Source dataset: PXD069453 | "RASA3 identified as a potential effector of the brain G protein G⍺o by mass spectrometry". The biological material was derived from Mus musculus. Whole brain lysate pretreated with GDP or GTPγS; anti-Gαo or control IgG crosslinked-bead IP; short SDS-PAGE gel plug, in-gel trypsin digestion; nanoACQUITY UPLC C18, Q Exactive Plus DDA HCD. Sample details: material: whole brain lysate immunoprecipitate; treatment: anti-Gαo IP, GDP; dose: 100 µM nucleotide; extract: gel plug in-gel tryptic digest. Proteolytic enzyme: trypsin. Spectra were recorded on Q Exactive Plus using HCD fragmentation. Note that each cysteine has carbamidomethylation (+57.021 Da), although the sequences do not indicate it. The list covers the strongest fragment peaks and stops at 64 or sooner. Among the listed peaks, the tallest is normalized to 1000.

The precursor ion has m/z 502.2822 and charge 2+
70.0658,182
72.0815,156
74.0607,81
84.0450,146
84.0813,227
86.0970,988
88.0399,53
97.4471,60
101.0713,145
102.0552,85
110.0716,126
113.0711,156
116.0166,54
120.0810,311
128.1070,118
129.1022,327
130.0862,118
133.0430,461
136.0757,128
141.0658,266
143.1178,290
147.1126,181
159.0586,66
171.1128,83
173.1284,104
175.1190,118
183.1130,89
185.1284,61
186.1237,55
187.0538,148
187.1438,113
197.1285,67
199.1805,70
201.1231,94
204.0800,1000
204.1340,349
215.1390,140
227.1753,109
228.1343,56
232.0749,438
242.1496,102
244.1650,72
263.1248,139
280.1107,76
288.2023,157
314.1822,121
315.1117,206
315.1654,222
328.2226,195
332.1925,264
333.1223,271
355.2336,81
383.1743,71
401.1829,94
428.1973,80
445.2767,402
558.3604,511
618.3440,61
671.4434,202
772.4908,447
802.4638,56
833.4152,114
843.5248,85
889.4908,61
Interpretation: CATILLQGK, probability 0.99
Modified residues: only the fixed ones | Chemical formula: C43H78N12O13S | Theoretical neutral mass: 1002.5532 Da | Mass error: -3.3 ppm | Matched intensity: 69% | Backbone bonds with an ion: 8 of 8 | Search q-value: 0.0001 | From protein: Sodium/potassium-transporting ATPase subunit alpha-3 (Atp1a3, Q6PIC6) | Location: 508-516 | Organism: Mus musculus | Observed mass: 1002.550 Da
Peak identities:
70.0658,182 (?)
72.0815,156 (?)
74.0607,81 (imm(T))
84.0450,146 (imm(Q-NH3))
84.0813,227 (imm(K-NH3))
86.0970,988 (imm(L/I))
88.0399,53 (?)
97.4471,60 (?)
101.0713,145 (imm(Q))
102.0552,85 (?)
110.0716,126 (?)
113.0711,156 (?)
116.0166,54 (?)
120.0810,311 (?)
128.1070,118 (?)
129.1022,327 (y1-H2O)
130.0862,118 (y1-NH3)
133.0430,461 (a1)
136.0757,128 (?)
141.0658,266 (?)
143.1178,290 (?)
147.1126,181 (y1)
159.0586,66 (?)
171.1128,83 (?)
173.1284,104 (?)
175.1190,118 (?)
183.1130,89 (?)
185.1284,61 (?)
186.1237,55 (y2-H2O)
187.0538,148 (?)
187.1438,113 (internal TI-CO)
197.1285,67 (internal TI-H2O)
199.1805,70 (internal IL-CO)
201.1231,94 (?)
204.0800,1000 (a2)
204.1340,349 (y2)
215.1390,140 (internal TI)
227.1753,109 (internal IL)
228.1343,56 (?)
232.0749,438 (b2)
242.1496,102 (internal LQ)
244.1650,72 (?)
263.1248,139 (?)
280.1107,76 (?)
288.2023,157 (?)
314.1822,121 (y3-H2O)
315.1117,206 (b3-H2O)
315.1654,222 (y3-NH3)
328.2226,195 (internal TIL)
332.1925,264 (y3)
333.1223,271 (b3)
355.2336,81 (internal LLQ)
383.1743,71 (?)
401.1829,94 (?)
428.1973,80 (b4-H2O)
445.2767,402 (y4)
558.3604,511 (y5)
618.3440,61 (?)
671.4434,202 (y6)
772.4908,447 (y7)
802.4638,56 (?)
833.4152,114 (?)
843.5248,85 (y8)
889.4908,61 (?)